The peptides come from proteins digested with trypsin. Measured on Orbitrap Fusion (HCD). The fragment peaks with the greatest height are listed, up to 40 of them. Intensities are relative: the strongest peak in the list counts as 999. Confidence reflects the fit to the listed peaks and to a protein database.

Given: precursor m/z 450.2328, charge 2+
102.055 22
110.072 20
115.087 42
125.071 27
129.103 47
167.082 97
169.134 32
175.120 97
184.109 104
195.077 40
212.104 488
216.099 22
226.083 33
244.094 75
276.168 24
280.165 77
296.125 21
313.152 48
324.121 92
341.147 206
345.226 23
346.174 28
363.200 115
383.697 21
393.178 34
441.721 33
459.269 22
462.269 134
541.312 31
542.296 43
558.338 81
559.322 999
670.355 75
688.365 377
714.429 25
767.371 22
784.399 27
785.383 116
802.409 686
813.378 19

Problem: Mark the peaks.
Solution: y5 = 559.322; y7 = 802.409; b2 = 212.104; y6 = 688.365; b3 = 341.147; y4 = 462.269; y7-17 = 785.383; y3 = 363.200; a2 = 184.109; y1 = 175.120; b3-17 = 324.121; y5(2+) = 280.165; internal-NE = 244.094; y6-18 = 670.355; a3 = 313.152; y5-17 = 542.296; b2-17 = 195.077; internal-NE-18 = 226.083; prec-17(2+) = 441.721; y5-18 = 541.312; y3-17 = 346.174; y7-18 = 784.399; y2 = 276.168; internal-NE-28 = 216.099; immonium E = 102.055

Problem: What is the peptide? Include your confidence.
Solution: PNEPVSTR [0.99]